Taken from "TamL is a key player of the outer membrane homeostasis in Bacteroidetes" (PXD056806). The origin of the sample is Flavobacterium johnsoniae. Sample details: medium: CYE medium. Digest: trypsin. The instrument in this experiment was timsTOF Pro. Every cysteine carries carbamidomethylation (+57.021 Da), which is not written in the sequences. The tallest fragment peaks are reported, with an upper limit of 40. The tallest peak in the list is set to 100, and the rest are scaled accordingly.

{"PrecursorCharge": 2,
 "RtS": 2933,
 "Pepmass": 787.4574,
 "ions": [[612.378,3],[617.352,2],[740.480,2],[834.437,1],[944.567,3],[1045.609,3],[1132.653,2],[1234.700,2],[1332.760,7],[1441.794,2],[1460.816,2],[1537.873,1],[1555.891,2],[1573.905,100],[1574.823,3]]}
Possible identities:
- IQVTSTGFKPIVQR: confident, 99%
Elemental formula: C71H120N20O20 | Monoisotopic mass: 1572.8988 Da | Bond coverage: 8 of 13 | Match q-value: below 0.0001
What each peak is: 612.378 = y5; 617.352 = y11^2+; 740.480 = y6; 834.437 = b8; 944.567 = y8; 1045.609 = y9; 1132.653 = y10; 1332.760 = y12; 1460.816 = y13; 1573.905 = prec